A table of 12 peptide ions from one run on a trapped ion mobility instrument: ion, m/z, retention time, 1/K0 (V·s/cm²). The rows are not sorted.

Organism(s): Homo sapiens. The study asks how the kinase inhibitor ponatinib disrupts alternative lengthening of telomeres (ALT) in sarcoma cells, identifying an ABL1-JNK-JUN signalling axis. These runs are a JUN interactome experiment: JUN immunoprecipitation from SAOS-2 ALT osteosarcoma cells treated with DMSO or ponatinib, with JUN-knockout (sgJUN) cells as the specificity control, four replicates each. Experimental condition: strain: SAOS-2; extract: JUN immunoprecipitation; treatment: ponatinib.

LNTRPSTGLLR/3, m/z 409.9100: 23.4 min, 1/K0 0.708
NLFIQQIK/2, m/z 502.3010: 46.1 min, 1/K0 0.787
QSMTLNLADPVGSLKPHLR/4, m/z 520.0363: 62.8 min, 1/K0 0.807
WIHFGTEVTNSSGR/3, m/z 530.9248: 38.5 min, 1/K0 0.755
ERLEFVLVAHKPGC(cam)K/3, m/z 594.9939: 31.1 min, 1/K0 0.830
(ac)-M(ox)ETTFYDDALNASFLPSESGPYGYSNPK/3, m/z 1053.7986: 84.2 min, 1/K0 1.034
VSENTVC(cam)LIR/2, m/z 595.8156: 34.1 min, 1/K0 0.835
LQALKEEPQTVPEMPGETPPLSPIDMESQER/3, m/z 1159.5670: 73.3 min, 1/K0 1.047
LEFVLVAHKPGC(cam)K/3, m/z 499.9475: 33.2 min, 1/K0 0.750
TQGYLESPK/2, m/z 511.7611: 18.1 min, 1/K0 0.814
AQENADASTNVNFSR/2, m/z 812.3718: 23.3 min, 1/K0 0.970
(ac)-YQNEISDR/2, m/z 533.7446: 17.9 min, 1/K0 0.805